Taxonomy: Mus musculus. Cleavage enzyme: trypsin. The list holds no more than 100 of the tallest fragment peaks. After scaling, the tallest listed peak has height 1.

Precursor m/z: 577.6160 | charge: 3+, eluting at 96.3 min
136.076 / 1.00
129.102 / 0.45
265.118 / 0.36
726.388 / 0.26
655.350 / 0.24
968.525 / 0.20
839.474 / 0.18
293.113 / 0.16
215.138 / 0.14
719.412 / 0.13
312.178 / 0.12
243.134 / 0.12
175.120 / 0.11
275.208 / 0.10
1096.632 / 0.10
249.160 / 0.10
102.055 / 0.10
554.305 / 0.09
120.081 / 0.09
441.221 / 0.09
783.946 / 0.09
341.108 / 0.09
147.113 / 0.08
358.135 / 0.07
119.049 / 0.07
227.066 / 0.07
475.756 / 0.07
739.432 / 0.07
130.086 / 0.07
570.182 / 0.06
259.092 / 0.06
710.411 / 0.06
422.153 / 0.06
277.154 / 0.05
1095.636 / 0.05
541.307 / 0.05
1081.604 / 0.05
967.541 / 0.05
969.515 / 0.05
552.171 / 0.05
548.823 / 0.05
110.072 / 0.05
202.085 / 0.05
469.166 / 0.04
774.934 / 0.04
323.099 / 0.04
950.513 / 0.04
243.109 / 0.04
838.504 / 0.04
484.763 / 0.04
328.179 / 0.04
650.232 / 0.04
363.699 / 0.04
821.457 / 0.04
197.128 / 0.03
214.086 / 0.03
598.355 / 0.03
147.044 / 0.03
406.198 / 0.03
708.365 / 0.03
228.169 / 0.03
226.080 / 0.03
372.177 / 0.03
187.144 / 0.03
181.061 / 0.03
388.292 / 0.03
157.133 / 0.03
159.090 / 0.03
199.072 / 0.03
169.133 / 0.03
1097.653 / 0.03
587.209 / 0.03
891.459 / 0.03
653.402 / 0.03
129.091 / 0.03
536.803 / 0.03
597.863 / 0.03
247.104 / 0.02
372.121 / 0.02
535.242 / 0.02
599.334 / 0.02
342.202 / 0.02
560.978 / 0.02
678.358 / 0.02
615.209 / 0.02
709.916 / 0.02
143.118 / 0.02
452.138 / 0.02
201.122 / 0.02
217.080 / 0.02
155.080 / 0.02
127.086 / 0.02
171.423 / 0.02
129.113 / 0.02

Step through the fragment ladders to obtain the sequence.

Precursor m/z 577.6160, charge 3+, neutral mass 1729.826 Da.

We read the y series from the C-terminus, starting from water plus a proton (19.018):
y1 175.120: +156.102 = R
y2 312.178: +137.058 = H
y3 441.221: +129.043 = E
y4 554.305: +113.084 = L/I
y5 655.350: +101.045 = T
y6 726.388: +71.038 = A
y7 839.474: +113.086 = L/I
y8 968.525: +129.051 = E
y9 1081.604: +113.079 = L/I
From the last y ion to the intact peptide (MH+): 649.23 = an unread stretch

Combined: [649.23]LELATLEHR. These steps give only the mass of each gap. Each L may be isoleucine.

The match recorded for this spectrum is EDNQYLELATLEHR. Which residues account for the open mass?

649.23 Da is EDNQY, whose residues add up to 649.234.
Its calculated mass is 1729.827 Da, and the precursor gives 1729.826.

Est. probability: 99%
Explained peaks: 102.055 a1, 110.072 immonium H, 129.113 immonium R, 136.076 immonium Y, 175.120 y1, 187.144 int. TL-CO, 197.128 int. TL-H2O, 215.138 int. TL, 217.080 a2, 227.066 b2-H2O, 243.109 int. NQ, 243.134 int. LE, 249.160 int. YL-CO, 277.154 int. YL, 312.178 y2, 328.179 y5++, 341.108 b3-H2O, 358.135 int. DNQ, 363.699 y6++, 406.198 int. YLE, 441.221 y3, 469.166 b4-H2O, 475.756 y8-H2O++, 484.763 y8++, 541.307 y9++, 554.305 y4, 650.232 b5, 655.350 y5, 678.358 y11-NH3++, 726.388 y6, 821.457 y7-H2O, 839.474 y7, 950.513 y8-H2O, 968.525 y8, 1081.604 y9
Probably co-isolated: YEEIVKEVSTYIKK, charge 3, m/z 576.99; its peaks: 147.113 y1, 275.208 y2, 293.113 b2, 388.292 y3, 535.242 b4, 739.432 y6, 838.504 y7, 967.541 y8, 1095.636 y9